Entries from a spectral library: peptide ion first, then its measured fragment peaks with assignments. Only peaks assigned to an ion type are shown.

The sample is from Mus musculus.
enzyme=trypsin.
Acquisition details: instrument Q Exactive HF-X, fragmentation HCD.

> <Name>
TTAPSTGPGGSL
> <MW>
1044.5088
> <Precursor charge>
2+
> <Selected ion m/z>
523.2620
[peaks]
86.097 : 100% imm. L/I
132.102 : 34% y1
175.106 : 12% a2
185.092 : 56% b2-H2O
201.123 : 10% y2-H2O
203.102 : 18% b2
219.134 : 20% y2
256.127 : 30% b3-H2O
258.144 : 7% y3-H2O
430.229 : 21% y5
487.250 : 23% y6
772.378 : 10% y9
//
Confidence in the match: very high, 99%